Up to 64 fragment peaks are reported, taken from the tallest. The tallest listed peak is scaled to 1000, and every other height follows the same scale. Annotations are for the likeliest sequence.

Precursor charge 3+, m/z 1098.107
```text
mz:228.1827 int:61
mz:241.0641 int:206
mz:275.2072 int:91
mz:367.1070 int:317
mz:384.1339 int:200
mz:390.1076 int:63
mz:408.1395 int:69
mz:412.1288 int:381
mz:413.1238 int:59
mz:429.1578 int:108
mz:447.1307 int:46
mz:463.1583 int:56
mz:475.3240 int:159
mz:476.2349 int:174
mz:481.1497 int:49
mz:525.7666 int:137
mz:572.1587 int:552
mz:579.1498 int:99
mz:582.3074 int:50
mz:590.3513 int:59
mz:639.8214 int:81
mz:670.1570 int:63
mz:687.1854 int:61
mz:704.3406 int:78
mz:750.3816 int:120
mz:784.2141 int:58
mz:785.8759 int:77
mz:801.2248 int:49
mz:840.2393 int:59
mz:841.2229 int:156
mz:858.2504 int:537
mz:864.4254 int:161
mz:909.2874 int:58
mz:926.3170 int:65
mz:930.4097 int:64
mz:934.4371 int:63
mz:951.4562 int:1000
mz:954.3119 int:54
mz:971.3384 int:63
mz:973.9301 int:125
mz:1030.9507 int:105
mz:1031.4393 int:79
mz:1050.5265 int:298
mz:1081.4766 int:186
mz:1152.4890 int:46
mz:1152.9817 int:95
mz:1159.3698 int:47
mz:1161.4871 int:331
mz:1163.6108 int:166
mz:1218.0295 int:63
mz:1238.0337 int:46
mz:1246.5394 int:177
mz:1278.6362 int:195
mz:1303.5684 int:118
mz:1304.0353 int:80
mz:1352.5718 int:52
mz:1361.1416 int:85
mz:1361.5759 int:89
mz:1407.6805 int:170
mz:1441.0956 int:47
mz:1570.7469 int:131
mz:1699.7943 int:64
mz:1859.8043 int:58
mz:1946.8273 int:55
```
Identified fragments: 275.2072: y2, 475.3240: y4, 590.3513: y5, 750.3816: y6, 864.4254: y7, 951.4562: y8, 476.2349: y8++, 1050.5265: y9, 525.7666: y9++, 1163.6108: y10, 582.3074: y10++, 1278.6362: y11, 639.8214: y11++, 1407.6805: y12, 704.3406: y12++, 1570.7469: y13, 785.8759: y13++, 1699.7943: y14, 1859.8043: y15, 930.4097: y15++, 973.9301: y16++, 1030.9507: y17++, 1081.4766: y18++, 1161.4871: y19++, 1218.0295: y20++, 1246.5394: y21++, 1303.5684: y22++, 1441.0956: y24++, 241.0641: b2, 412.1288: b4, 572.1587: b5, 687.1854: b6, 801.2248: b7, 858.2504: b8, 971.3384: b9, 934.4371: y8-NH3, 1152.4890: y19-H2O++, 1152.9817: y19-NH3++, 1238.0337: y21-NH3++, 1352.5718: y23-NH3++, 670.1570: b6-NH3, 840.2393: b8-H2O, 841.2229: b8-NH3, 954.3119: b9-NH3, 384.1339: a4, 390.1076: internal-NC[Carbamidomethyl]D, 408.1395: internal-YED, 429.1578: internal-PGNC[Carbamidomethyl], 447.1307: internal-GNC[Carbamidomethyl]D, 463.1583: internal-C[Carbamidomethyl]TNS
Putative peptide: C[Pyro-carbamidomethyl]PGNC[Carbamidomethyl]DNGLC[Carbamidomethyl]TNSC[Carbamidomethyl]EYEDLVSNC[Carbamidomethyl]DSLKK
Conf.: favoured, 75%

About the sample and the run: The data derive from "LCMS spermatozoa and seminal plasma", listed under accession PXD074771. The sample material stems from Equus caballus. Recorded for this sample: material: seminal plasma. Digested with trypsin. Which instrument and fragmentation? Q Exactive HF and HCD.